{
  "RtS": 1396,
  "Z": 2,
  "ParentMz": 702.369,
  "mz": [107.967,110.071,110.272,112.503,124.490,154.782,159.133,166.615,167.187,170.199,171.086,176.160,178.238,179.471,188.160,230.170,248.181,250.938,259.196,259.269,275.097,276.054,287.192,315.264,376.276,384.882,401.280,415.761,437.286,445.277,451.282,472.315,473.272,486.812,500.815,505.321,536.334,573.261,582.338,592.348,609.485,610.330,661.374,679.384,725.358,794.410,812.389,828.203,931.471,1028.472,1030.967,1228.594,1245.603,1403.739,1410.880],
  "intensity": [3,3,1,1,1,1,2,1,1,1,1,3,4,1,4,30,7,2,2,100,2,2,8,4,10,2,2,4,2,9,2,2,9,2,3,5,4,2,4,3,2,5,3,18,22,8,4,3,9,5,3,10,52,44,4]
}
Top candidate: [TMT6plex]-GWHDSSEK[TMT6plex] [0.99]
Calculated mass: 1402.7247 Da | Share of listed intensity explained: 45% | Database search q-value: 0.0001 | Source protein: Alkyl hydroperoxide reductase C (ahpC, P80239) | Species: Bacillus subtilis
Fragment annotation: 110.07 H immonium; 230.17 tag ion; 259.20 a1; 287.19 b1; 376.28 y1; 445.28 a2; 473.27 b2; 505.32 y2; 582.34 a3; 592.35 y3; 610.33 b3; 661.37 y4-H2O; 679.38 y4; 725.36 b4; 794.41 y5; 812.39 b5; 931.47 y6; 1028.47 b7; 1403.74 parent

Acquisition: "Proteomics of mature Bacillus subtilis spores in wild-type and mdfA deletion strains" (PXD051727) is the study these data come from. Organism of origin: Bacillus subtilis PY79. Recorded for this sample: strain: PY79; material: mature spores; extract: high pH reversed-phase peptide fraction; fraction: 5. Digestion enzyme: trypsin. These spectra were measured on Orbitrap Fusion.